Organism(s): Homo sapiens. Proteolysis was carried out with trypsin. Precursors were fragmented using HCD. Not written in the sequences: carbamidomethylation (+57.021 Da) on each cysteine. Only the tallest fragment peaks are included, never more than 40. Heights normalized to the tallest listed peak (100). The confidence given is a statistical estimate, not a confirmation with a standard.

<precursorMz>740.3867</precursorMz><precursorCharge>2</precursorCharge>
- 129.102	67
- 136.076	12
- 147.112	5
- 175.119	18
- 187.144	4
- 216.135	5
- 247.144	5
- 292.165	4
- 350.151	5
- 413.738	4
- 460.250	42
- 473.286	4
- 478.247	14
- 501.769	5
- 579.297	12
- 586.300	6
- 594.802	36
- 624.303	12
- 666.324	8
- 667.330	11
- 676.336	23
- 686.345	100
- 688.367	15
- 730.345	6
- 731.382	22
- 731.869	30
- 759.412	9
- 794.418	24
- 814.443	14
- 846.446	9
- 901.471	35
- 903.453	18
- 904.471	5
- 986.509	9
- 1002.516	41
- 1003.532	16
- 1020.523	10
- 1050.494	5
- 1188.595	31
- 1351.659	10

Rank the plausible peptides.
1) KYWTSKPEPSTR (prob. 99%)

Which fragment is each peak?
{"175.119": "y1", "460.250": "y4", "686.345": "y6", "814.443": "y7", "901.471": "y8", "1002.516": "y9", "501.769": "y9++", "1188.595": "y10", "594.802": "y10++", "1351.659": "y11", "676.336": "y11++", "292.165": "b2", "478.247": "b3", "579.297": "b4", "666.324": "b5", "794.418": "b6", "1020.523": "b8", "586.300": "y10-NH3++", "667.330": "y11-H2O++", "731.382": "precursor-H2O++", "731.869": "precursor-NH3++", "216.135": "int(SK)", "350.151": "int(YW)", "136.076": "imm. Y"}

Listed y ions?
y1, y4, y6, y7, y8, y9, y10 and y11.

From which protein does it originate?
Tripartite motif-containing protein 16-like protein (TRIM16L, Q309B1), residues 138 to 149 (shared; other genes: 1).

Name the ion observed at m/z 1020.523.
The peak at m/z 1020.523 belongs to b8, i.e. the first 8 residues (KYWTSKPE), charge 1+.